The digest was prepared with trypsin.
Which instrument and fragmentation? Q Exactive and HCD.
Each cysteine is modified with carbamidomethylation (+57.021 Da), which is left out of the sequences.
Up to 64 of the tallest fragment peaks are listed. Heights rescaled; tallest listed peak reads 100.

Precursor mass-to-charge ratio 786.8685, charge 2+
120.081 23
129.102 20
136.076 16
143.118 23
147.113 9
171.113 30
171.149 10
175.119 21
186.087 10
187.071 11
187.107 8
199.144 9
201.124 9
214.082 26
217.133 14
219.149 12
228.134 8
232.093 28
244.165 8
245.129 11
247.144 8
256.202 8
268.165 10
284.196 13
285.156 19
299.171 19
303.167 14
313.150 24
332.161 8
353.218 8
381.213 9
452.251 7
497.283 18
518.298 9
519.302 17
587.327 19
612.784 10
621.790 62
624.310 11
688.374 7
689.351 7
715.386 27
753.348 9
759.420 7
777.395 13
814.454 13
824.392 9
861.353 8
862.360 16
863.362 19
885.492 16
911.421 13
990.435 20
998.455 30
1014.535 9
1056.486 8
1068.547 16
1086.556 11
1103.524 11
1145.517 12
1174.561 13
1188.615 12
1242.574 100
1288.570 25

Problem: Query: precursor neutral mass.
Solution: The m/z less the proton mass (1.00728), all multiplied by 2, is 1571.722 Da.

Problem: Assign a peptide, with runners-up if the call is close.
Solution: SGSVPFSSAESTFNR
Probability: 99%

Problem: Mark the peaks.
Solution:
175.119,y1
624.310,y5
753.348,y6
824.392,y7
911.421,y8
998.455,y9
1145.517,y10
1242.574,y11
621.790,y11^2
232.093,b3
612.784,y11-H2O^2
214.082,b3-H2O
313.150,b4-H2O
332.161,int(PFS)
120.081,F immonium

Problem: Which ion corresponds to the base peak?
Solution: m/z 1242.574, ion y11, the last 11 residues (PFSSAESTFNR), charge 1+.

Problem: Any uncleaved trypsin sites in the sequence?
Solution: No site was missed.

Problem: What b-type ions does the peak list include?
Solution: b3.